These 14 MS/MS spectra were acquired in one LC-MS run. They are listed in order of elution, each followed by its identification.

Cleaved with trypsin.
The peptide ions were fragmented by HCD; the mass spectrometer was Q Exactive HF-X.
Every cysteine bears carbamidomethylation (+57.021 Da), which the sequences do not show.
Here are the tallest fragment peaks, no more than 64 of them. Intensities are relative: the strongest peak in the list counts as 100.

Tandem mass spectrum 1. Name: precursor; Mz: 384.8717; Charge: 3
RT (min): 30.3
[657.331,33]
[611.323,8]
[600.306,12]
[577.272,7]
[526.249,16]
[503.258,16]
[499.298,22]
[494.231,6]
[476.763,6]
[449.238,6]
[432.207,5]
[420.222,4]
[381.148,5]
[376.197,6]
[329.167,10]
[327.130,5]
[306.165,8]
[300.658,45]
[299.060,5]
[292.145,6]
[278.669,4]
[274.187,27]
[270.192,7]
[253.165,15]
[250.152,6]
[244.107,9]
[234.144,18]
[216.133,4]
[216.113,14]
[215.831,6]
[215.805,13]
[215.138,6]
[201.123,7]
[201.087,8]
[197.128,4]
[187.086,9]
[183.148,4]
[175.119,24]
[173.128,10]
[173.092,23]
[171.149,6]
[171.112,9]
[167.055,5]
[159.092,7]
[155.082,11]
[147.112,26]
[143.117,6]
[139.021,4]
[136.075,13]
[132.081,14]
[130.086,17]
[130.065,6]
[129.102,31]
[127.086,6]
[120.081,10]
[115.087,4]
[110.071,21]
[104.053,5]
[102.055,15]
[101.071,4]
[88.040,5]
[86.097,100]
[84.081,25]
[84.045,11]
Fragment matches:
| m/z | ion |
|---|---|
| 147.112 | y1 |
| 611.323 | y5 |
| 306.165 | y5(2+) |
| 420.222 | y7(2+) |
| 476.763 | y8(2+) |
| 201.087 | b2 |
| 129.102 | y1-18 |
| 130.086 | y1-17 |
| 173.092 | a2 |
| 494.231 | internal DIHQ |
| 84.045 | E-18 immonium |
| 84.081 | K-17 immonium |
| 86.097 | L/I immonium |
| 88.040 | D immonium |
| 101.071 | Q immonium |
| 102.055 | E immonium |
| 110.071 | H immonium |
Proposed peptide: AEIDIHQAQK
P(correct): 0.90
Alternatives: none close

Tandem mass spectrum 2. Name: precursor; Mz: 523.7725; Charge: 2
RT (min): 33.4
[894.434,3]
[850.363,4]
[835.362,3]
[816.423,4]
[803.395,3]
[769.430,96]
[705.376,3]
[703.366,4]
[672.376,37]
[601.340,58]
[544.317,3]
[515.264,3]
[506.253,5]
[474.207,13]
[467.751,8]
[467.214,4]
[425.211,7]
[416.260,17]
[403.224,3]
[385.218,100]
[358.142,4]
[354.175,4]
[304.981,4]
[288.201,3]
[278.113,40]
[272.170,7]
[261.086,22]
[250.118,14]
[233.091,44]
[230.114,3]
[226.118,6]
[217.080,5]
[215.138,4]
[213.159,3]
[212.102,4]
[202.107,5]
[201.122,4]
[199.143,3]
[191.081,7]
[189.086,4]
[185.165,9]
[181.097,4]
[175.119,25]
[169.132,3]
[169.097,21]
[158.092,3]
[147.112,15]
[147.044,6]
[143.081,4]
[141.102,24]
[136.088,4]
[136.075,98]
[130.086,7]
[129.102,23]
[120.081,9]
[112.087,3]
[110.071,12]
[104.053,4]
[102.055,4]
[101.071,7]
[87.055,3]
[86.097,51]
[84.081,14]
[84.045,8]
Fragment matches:
| m/z | ion |
|---|---|
| 175.119 | y1 |
| 288.201 | y2 |
| 416.260 | y4 |
| 544.317 | y5 |
| 601.340 | y6 |
| 672.376 | y7 |
| 769.430 | y8 |
| 385.218 | y8(2+) |
| 278.113 | b2 |
| 158.092 | y1-17 |
| 261.086 | b2-17 |
| 358.142 | b3-17 |
| 250.118 | a2 |
| 141.102 | internal PA-28 |
| 169.097 | internal PA |
| 212.102 | internal NP |
| 226.118 | internal PAG |
| 354.175 | internal PAGQ |
| 84.045 | Q-17 immonium |
| 86.097 | L/I immonium |
| 87.055 | N immonium |
| 101.071 | Q immonium |
| 112.087 | R-17 immonium |
| 136.075 | Y immonium |
Proposed peptide: YNPAGQGALR
P(correct): 0.99
Alternatives: none close

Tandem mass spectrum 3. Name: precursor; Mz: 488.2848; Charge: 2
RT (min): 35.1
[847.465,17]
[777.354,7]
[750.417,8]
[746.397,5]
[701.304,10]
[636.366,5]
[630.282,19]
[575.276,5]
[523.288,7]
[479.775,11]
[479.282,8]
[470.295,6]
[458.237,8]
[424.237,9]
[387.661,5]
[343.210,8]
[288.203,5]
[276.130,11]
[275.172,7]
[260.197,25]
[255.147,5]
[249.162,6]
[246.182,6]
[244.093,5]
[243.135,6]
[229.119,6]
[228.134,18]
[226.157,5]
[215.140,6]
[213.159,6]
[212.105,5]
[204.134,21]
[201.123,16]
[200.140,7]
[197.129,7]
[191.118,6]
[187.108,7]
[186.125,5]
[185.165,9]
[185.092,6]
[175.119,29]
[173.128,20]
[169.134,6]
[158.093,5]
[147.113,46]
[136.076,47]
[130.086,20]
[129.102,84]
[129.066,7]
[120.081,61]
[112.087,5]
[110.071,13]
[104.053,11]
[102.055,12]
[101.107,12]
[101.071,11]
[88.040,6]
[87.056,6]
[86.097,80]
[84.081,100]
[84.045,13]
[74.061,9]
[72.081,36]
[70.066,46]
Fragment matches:
| m/z | ion |
|---|---|
| 147.113 | y1 |
| 204.134 | y2 |
| 275.172 | y3 |
| 523.288 | y5 |
| 636.366 | y6 |
| 750.417 | y7 |
| 847.465 | y8 |
| 424.237 | y8(2+) |
| 226.157 | b2 |
| 129.102 | y1-18 |
| 130.086 | y1-17 |
| 186.125 | y2-18 |
| 187.108 | y2-17 |
| 101.107 | a1 |
| 479.282 | p-18(2+) |
| 479.775 | p-17(2+) |
| 70.066 | P immonium |
| 74.061 | T immonium |
| 84.081 | K-17 immonium |
| 86.097 | L/I immonium |
| 87.056 | N immonium |
| 120.081 | F immonium |
Proposed peptide: KPNITFAGK
P(correct): 0.99
Alternatives: none close

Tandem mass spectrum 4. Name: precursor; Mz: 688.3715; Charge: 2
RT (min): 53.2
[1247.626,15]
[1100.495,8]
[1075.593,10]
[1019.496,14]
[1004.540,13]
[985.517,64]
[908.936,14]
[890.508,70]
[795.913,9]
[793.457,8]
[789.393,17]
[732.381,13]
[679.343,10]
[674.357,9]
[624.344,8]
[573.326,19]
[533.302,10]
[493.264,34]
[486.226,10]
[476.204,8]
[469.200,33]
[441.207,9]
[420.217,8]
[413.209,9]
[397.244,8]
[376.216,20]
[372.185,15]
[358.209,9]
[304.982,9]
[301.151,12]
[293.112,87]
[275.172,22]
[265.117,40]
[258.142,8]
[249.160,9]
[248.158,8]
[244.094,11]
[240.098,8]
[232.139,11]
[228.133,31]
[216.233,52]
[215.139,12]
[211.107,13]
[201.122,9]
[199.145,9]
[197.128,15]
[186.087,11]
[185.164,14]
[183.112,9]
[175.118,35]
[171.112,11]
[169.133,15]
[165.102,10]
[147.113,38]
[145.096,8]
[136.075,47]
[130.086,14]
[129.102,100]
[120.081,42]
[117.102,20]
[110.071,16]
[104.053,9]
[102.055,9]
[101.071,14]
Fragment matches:
| m/z | ion |
|---|---|
| 175.118 | y1 |
| 420.217 | y4 |
| 533.302 | y5 |
| 793.457 | y7 |
| 890.508 | y8 |
| 1004.540 | y9 |
| 1075.593 | y10 |
| 1247.626 | y12 |
| 301.151 | b3 |
| 372.185 | b4 |
| 486.226 | b5 |
| 469.200 | b5-17 |
| 413.209 | b8-18(2+) |
| 244.094 | internal GDA |
| 258.142 | internal LSG |
| 358.209 | internal PFI |
| 120.081 | F immonium |
Proposed peptide: KGDANPFILSGTR
P(correct): 0.99
Alternatives: none close

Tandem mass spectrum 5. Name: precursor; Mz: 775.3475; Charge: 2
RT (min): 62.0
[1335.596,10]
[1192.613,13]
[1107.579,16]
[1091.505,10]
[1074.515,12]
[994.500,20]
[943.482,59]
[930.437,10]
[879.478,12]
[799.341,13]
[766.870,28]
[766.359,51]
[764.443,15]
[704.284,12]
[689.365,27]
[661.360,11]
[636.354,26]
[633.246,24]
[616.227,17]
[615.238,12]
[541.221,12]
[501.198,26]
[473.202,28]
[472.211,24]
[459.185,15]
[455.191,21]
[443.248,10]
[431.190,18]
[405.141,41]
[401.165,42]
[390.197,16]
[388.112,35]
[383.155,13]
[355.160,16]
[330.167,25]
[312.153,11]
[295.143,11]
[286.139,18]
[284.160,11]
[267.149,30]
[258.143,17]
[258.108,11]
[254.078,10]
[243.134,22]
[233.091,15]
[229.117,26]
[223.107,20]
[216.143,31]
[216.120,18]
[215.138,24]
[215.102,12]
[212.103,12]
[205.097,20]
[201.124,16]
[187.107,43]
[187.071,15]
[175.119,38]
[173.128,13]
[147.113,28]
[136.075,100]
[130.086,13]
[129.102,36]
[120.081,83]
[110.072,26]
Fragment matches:
| m/z | ion |
|---|---|
| 147.113 | y1 |
| 390.197 | y3 |
| 689.365 | y5 |
| 1091.505 | y8 |
| 1335.596 | y10 |
| 215.102 | b2 |
| 129.102 | y1-18 |
| 130.086 | y1-17 |
| 258.143 | y2-18 |
| 187.107 | a2 |
Proposed peptide: DVDECEIWINEK
P(correct): 0.90
Alternatives: none close

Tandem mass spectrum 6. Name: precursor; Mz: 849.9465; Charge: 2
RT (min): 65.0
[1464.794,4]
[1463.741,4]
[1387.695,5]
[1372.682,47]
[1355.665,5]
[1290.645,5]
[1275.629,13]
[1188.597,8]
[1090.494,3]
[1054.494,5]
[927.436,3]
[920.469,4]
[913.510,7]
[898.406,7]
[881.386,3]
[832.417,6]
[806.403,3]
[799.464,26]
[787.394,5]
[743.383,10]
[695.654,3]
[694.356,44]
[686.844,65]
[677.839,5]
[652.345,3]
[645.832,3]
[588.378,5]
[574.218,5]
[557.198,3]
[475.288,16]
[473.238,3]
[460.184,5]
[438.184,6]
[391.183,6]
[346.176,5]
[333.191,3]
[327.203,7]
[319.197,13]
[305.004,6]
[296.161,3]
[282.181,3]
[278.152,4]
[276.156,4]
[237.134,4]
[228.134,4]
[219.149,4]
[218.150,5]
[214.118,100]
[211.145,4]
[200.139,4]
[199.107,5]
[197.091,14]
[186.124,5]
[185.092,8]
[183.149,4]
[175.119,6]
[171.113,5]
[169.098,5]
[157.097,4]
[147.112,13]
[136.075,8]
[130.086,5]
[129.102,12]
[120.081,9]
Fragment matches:
| m/z | ion |
|---|---|
| 147.112 | y1 |
| 278.152 | y2 |
| 438.184 | y3 |
| 920.469 | y8 |
| 1290.645 | y12 |
| 645.832 | y12(2+) |
| 1387.695 | y13 |
| 694.356 | y13(2+) |
| 211.145 | b2 |
| 129.102 | y1-18 |
| 130.086 | y1-17 |
| 183.149 | a2 |
Proposed peptide: IPTPPTTAGVQVVCMK
P(correct): 0.90
Alternatives: none close

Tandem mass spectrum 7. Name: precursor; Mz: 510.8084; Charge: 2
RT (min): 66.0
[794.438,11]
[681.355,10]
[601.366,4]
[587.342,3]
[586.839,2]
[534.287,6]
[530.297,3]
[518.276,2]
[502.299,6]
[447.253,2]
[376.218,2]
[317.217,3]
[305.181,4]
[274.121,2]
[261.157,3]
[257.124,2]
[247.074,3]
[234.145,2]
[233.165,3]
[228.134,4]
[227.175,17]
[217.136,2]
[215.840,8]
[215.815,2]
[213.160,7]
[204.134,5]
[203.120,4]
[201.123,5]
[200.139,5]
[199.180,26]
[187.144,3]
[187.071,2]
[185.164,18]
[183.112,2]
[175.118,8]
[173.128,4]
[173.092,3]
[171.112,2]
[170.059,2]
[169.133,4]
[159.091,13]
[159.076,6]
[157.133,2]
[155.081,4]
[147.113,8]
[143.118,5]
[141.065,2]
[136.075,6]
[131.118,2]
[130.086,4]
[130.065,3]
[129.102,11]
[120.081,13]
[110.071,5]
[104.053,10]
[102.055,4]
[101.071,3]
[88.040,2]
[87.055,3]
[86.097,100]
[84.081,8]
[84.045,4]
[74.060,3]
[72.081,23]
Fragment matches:
| m/z | ion |
|---|---|
| 147.113 | y1 |
| 204.134 | y2 |
| 305.181 | y3 |
| 376.218 | y4 |
| 447.253 | y5 |
| 534.287 | y6 |
| 681.355 | y7 |
| 794.438 | y8 |
| 227.175 | b2 |
| 129.102 | y1-18 |
| 130.086 | y1-17 |
| 199.180 | a2 |
| 141.065 | internal SA-18 |
| 155.081 | internal AT-18 |
| 159.076 | internal SA |
| 173.092 | internal AT |
| 233.165 | internal IF-28 |
| 261.157 | internal IF |
| 74.060 | T immonium |
| 84.081 | K-17 immonium |
| 86.097 | L/I immonium |
| 120.081 | F immonium |
Proposed peptide: ILIFSAATGK
P(correct): 0.99
Alternatives: none close

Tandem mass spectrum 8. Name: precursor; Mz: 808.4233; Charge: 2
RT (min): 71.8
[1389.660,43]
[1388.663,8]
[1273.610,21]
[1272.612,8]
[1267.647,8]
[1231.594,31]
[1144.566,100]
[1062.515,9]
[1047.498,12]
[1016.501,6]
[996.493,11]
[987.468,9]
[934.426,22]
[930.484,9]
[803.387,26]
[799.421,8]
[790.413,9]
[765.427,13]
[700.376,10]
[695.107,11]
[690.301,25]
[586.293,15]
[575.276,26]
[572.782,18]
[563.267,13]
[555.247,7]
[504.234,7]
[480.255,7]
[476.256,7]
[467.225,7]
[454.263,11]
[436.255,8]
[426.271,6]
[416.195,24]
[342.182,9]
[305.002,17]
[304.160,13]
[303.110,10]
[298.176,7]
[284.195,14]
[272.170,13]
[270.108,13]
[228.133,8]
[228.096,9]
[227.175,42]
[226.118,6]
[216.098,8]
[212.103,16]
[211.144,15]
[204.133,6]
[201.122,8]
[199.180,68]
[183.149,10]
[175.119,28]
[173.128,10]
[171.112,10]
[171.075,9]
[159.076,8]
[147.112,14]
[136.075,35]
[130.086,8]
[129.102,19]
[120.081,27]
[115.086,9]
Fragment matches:
| m/z | ion |
|---|---|
| 175.119 | y1 |
| 304.160 | y2 |
| 504.234 | y4 |
| 575.276 | y5 |
| 690.301 | y6 |
| 803.387 | y7 |
| 934.426 | y8 |
| 1047.498 | y9 |
| 1144.566 | y10 |
| 572.782 | y10(2+) |
| 1231.594 | y11 |
| 1389.660 | y13 |
| 227.175 | b2 |
| 284.195 | b3 |
| 454.263 | b5-18 |
| 199.180 | a2 |
| 799.421 | p-18(2+) |
| 159.076 | internal GT |
| 171.112 | internal LG |
| 183.149 | internal PL-28 |
| 211.144 | internal PL |
| 298.176 | internal SPL |
| 342.182 | internal PLM |
Proposed peptide: ILGTSPLMIDAAEER
P(correct): 0.99
Alternatives: none close

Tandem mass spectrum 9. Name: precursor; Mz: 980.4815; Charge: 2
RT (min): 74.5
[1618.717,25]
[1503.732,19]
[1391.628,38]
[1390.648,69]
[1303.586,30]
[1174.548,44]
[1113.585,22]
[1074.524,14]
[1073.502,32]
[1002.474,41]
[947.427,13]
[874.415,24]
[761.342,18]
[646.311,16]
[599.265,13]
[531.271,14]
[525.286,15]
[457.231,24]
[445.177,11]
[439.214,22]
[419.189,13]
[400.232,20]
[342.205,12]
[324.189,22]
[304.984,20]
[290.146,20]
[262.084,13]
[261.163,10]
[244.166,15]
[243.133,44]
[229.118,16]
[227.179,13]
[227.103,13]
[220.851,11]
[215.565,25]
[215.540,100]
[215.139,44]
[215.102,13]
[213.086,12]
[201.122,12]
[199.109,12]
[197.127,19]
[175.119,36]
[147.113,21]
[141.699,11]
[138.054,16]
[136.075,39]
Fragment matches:
| m/z | ion |
|---|---|
| 175.119 | y1 |
| 290.146 | y2 |
| 419.189 | y3 |
| 646.311 | y5 |
| 761.342 | y6 |
| 874.415 | y7 |
| 1002.474 | y8 |
| 1073.502 | y9 |
| 1174.548 | y10 |
| 1303.586 | y11 |
| 1390.648 | y12 |
| 1503.732 | y13 |
| 243.133 | b2 |
| 342.205 | b3 |
| 457.231 | b4 |
| 324.189 | b3-18 |
| 439.214 | b4-18 |
| 215.139 | a2 |
| 201.122 | internal LS |
| 215.102 | internal VD |
| 229.118 | internal DL |
Proposed peptide: ELVDLSETAQLDNLEDR
P(correct): 0.99
Alternatives: none close

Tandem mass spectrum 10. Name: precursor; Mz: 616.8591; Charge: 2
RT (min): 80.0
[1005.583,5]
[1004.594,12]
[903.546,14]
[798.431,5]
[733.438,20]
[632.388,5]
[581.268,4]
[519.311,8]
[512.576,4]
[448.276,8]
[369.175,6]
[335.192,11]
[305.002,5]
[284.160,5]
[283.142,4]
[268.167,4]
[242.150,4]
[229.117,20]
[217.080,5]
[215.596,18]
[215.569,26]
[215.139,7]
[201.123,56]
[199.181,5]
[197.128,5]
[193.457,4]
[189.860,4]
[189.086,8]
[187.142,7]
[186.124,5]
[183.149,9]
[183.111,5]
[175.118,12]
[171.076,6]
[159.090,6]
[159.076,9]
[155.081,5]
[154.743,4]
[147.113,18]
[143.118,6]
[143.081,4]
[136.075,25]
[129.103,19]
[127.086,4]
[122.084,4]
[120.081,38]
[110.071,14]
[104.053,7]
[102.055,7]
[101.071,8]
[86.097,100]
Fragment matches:
| m/z | ion |
|---|---|
| 147.113 | y1 |
| 335.192 | y3 |
| 448.276 | y4 |
| 519.311 | y5 |
| 632.388 | y6 |
| 733.438 | y7 |
| 903.546 | y9 |
| 1004.594 | y10 |
| 229.117 | b2 |
| 129.103 | y1-18 |
| 369.175 | b4-18 |
| 201.123 | a2 |
| 159.076 | internal TG |
| 171.076 | internal TS-18 |
| 187.142 | internal LT-28 |
| 189.086 | internal TS |
| 197.128 | internal LT-18 |
| 215.139 | internal LT |
| 86.097 | L/I immonium |
Proposed peptide: DLTGLTLALTSK
P(correct): 0.99
Alternatives: none close

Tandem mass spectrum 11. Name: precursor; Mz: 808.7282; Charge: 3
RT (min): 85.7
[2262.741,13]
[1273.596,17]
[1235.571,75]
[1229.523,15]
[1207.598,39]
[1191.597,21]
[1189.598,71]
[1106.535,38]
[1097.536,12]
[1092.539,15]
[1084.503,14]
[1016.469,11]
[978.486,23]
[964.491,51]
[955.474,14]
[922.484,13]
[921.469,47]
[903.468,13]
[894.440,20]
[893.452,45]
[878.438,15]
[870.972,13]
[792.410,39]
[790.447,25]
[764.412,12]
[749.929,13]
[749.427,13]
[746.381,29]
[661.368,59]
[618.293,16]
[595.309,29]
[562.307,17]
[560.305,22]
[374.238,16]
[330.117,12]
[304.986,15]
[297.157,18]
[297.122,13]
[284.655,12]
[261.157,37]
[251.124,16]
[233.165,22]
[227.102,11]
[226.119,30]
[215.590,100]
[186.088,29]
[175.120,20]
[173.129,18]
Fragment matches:
| m/z | ion |
|---|---|
| 261.157 | y3 |
| 374.238 | y4 |
| 560.305 | y6 |
| 746.381 | y7 |
| 893.452 | y8 |
| 964.491 | y9 |
| 1092.539 | y10 |
| 1189.598 | y11 |
| 595.309 | y11(2+) |
| 562.307 | b4 |
| 661.368 | b5 |
| 792.410 | b6 |
| 978.486 | b8 |
| 1106.535 | b9 |
| 1235.571 | b10 |
| 618.293 | b10(2+) |
| 764.412 | a6 |
| 186.088 | internal GQ |
| 226.119 | internal PQ |
| 227.102 | internal EP |
| 297.157 | internal PQA |
Proposed peptide: RYELVMEGQEPQAFWDALGGK
P(correct): 0.99
Alternatives: none close

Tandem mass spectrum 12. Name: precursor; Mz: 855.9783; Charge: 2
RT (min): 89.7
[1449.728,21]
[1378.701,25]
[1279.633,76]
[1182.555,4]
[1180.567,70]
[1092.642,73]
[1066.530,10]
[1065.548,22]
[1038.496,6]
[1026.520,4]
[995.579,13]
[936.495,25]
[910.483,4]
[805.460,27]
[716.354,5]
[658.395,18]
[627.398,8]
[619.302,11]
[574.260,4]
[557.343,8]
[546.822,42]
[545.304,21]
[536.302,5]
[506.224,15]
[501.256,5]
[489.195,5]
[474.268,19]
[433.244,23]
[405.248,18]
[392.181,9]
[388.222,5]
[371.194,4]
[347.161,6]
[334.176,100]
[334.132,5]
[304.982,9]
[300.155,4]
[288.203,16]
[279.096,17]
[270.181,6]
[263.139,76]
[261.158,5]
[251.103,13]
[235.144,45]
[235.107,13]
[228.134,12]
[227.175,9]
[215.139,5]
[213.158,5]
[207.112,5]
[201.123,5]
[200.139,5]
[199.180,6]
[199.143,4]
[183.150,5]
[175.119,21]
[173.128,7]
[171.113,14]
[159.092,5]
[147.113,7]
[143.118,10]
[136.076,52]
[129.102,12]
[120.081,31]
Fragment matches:
| m/z | ion |
|---|---|
| 175.119 | y1 |
| 288.203 | y2 |
| 557.343 | y5 |
| 995.579 | y9 |
| 1092.642 | y10 |
| 546.822 | y10(2+) |
| 279.096 | b2 |
| 392.181 | b3 |
| 506.224 | b4 |
| 619.302 | b5 |
| 716.354 | b6 |
| 489.195 | b4-17 |
| 1038.496 | b9-17 |
| 251.103 | a2 |
| 136.076 | Y immonium |
Proposed peptide: DYLNLPPEIVPATLR
P(correct): 0.99
Alternatives: none close
Likely also present: VYAVVDEMFLAGEIR (2+), giving b2 263.139, b3 334.176, b4 433.244, y4 474.268, y5 545.304, y7 805.460, y8 936.495, y10 1180.567, y11 1279.633, y12 1378.701

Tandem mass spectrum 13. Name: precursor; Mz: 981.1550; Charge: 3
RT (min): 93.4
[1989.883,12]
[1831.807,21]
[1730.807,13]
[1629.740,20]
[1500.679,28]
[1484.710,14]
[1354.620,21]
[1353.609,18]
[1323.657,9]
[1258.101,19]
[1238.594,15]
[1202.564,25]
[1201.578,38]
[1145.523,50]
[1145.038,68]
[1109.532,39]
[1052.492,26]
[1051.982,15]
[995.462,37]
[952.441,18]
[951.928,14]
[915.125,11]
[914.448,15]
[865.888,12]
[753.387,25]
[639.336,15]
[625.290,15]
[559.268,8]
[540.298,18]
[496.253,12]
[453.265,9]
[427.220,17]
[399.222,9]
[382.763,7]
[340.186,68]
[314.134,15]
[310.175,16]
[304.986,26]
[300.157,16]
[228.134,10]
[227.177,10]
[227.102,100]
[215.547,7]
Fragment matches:
| m/z | ion |
|---|---|
| 310.175 | y2 |
| 496.253 | y3 |
| 625.290 | y4 |
| 753.387 | y5 |
| 1238.594 | y9 |
| 1353.609 | y10 |
| 1500.679 | y11 |
| 1629.740 | y12 |
| 1730.807 | y13 |
| 865.888 | y13(2+) |
| 1831.807 | y14 |
| 951.928 | y15(2+) |
| 1989.883 | y16 |
| 995.462 | y16(2+) |
| 1051.982 | y17(2+) |
| 1109.532 | y18(2+) |
| 1145.038 | y19(2+) |
| 1201.578 | y20(2+) |
| 1258.101 | y21(2+) |
| 427.220 | b4 |
| 540.298 | b5 |
| 399.222 | a4 |
| 227.102 | internal PE |
| 314.134 | internal SPE |
| 340.186 | internal PEI |
| 453.265 | internal PEIL |
| 1052.492 | y17(2+) 13C |
| 1354.620 | y10 13C |
Proposed peptide: LSPEILADLSATTEFDENEIKEWYK
P(correct): 0.99
Alternatives: none close

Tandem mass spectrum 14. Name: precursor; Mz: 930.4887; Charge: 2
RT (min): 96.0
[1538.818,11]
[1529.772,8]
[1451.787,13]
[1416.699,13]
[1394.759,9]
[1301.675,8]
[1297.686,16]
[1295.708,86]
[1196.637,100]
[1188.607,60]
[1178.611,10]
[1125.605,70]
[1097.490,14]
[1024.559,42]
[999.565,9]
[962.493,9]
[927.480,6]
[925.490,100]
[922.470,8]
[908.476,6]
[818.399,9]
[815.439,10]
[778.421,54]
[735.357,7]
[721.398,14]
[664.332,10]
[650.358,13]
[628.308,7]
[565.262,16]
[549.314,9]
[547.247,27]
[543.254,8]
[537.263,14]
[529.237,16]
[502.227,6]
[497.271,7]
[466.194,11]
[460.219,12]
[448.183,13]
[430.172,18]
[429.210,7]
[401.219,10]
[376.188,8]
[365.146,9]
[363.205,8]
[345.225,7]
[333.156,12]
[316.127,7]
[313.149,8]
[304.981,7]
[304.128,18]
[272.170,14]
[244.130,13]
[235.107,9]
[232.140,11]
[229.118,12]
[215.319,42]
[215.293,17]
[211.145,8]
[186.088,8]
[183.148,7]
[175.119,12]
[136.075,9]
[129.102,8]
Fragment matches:
| m/z | ion |
|---|---|
| 175.119 | y1 |
| 232.140 | y2 |
| 345.225 | y3 |
| 549.314 | y5 |
| 650.358 | y6 |
| 721.398 | y7 |
| 778.421 | y8 |
| 925.490 | y9 |
| 1024.559 | y10 |
| 1125.605 | y11 |
| 1196.637 | y12 |
| 1295.708 | y13 |
| 1394.759 | y14 |
| 1451.787 | y15 |
| 1538.818 | y16 |
| 466.194 | b5 |
| 565.262 | b6 |
| 664.332 | b7 |
| 735.357 | b8 |
| 908.476 | y9-17 |
| 1178.611 | y12-18 |
| 304.128 | b3-18 |
| 448.183 | b5-18 |
| 547.247 | b6-18 |
| 818.399 | b9-18 |
| 537.263 | a6 |
| 235.107 | internal SF |
| 244.130 | internal SGV |
Proposed peptide: SSFSGVVATVFGATGFLGR
P(correct): 0.99
Alternatives: none close